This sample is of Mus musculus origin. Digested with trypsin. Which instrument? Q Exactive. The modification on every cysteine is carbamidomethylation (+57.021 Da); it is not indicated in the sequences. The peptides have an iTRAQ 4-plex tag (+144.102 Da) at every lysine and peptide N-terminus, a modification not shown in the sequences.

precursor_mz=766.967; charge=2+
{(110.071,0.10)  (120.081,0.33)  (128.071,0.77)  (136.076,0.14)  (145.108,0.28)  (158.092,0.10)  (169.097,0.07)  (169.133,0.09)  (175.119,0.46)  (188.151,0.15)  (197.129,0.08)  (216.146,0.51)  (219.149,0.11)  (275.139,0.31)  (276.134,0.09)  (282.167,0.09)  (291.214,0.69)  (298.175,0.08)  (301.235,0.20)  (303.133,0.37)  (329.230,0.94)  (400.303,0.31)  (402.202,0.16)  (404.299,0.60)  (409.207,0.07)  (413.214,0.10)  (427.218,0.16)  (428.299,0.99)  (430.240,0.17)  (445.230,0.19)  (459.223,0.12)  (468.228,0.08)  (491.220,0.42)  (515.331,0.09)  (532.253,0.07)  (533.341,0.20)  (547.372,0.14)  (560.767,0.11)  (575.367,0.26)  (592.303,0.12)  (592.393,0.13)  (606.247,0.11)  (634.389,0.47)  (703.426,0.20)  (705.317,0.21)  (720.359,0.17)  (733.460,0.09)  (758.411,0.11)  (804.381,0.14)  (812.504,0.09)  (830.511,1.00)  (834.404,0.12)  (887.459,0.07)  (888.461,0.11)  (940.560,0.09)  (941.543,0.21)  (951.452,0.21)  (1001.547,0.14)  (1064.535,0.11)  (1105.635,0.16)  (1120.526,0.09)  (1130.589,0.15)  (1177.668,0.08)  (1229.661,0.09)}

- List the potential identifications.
  1. ALVFQPVTELK: 99%

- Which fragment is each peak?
  m/z 120.08: immonium F
m/z 145.11: intact tag
m/z 169.13: int(PV-28)
m/z 188.15: a1
m/z 197.13: int(PV)
m/z 216.15: b1
m/z 276.13: int(FQ)
m/z 291.21: y1
m/z 298.18: int(PVT)
m/z 301.24: a2
m/z 329.23: b2
m/z 400.30: a3
m/z 404.30: y2
m/z 427.22: int(PVTE)
m/z 428.30: b3
m/z 515.33: y3-18
m/z 533.34: y3
m/z 547.37: a4
m/z 575.37: b4
m/z 634.39: y4
m/z 703.43: b5
m/z 733.46: y5
m/z 812.50: y6-18
m/z 830.51: y6
m/z 940.56: y7-18
m/z 941.54: y7-17
m/z 1105.64: y8

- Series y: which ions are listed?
  y1, y2, y3, y4, y5, y6 and y8.

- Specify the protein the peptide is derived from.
  ATP-dependent 6-phosphofructokinase, muscle type (Pfkm, P47857), residues 717 to 727.

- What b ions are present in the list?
  b1, b2, b3, b4 and b5.

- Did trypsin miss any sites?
  There are none.